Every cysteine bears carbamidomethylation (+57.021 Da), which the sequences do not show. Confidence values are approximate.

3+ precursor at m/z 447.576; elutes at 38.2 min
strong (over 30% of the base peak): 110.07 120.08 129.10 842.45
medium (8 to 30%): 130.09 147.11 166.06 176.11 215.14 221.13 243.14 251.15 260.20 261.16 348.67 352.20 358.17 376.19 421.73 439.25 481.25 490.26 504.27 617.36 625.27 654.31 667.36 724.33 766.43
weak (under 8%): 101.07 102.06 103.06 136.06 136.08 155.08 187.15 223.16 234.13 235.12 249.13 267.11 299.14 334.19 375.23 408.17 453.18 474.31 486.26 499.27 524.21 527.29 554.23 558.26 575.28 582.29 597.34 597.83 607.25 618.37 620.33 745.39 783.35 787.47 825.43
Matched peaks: {"147.11": "y1", "261.16": "y3", "376.19": "y4", "575.28": "y6", "745.39": "y8", "842.45": "y9", "421.73": "y9^2+", "490.26": "y10^2+", "249.13": "b2", "499.27": "b4", "766.43": "b7", "129.10": "y1-H2O", "130.09": "y1-NH3", "558.26": "y6-NH3", "825.43": "y9-NH3", "221.13": "a2", "155.08": "internal-PG", "187.15": "internal-TI-CO", "215.14": "internal-TI", "223.16": "internal-IH-CO", "235.12": "internal-HP", "251.15": "internal-IH", "334.19": "internal-TIH-H2O", "352.20": "internal-TIH", "582.29": "internal-PGIQAD", "101.07": "Q immonium", "110.07": "H immonium", "120.08": "F immonium"}
Putative peptide: FTIHPGIQADGGK (0.99)
Chemical formula: C60H93N17O18
Intensity explained: 60%
Protein's organism: Carnobacterium maltaromaticum
Observed mass: 1339.706 Da
Order taken from the database: F1-T2, G6-I7, Q8-A9
Another precursor seems to contribute: TGEHEAVLEDLK [z=3] - y2 260.20, y3 375.23, y4 504.27, b5 554.23, y5 617.36, b6 625.27, b7 724.33, y7 787.47

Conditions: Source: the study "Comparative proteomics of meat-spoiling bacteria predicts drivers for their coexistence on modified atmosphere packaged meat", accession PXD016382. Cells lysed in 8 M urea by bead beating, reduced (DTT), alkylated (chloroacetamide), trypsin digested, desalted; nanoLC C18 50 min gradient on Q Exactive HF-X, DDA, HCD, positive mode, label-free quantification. Experimental condition: material: bacterial cells; medium: meat simulation medium; time: exponential growth phase. Cleaved with trypsin. Fragmentation by HCD; spectra measured on Q Exactive HF-X.